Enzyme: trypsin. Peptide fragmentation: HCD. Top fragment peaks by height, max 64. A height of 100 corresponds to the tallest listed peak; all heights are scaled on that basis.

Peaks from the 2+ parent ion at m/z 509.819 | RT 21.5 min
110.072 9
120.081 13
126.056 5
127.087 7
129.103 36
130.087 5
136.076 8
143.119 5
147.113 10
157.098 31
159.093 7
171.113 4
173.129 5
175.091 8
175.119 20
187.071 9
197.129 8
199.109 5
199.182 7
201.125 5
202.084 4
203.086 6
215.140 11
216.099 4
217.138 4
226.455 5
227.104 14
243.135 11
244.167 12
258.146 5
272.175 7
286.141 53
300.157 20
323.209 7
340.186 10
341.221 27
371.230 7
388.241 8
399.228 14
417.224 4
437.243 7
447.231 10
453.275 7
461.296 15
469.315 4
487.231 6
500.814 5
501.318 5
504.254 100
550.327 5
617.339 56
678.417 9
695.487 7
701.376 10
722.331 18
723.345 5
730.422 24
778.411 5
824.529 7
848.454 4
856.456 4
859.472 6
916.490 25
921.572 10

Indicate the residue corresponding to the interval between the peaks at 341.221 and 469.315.
Observed difference: 128.094. Matching residue: lysine (K). Residue mass: 128.095.

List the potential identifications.
PPELIKPPK
Match confidence: 99%

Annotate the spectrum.
129.103: y1-18, 130.087: y1-17, 147.113: y1, 244.167: y2, 323.209: y3-18, 341.221: y3, 388.241: b7^2+, 437.243: b4, 461.296: y8^2+, 469.315: y4, 500.814: prec-18^2+, 501.318: prec-18^2+ 13C, 550.327: b5, 678.417: b6, 695.487: y6, 824.529: y7, 921.572: y8

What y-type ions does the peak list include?
y1, y2, y3, y4, y6, y7 and y8.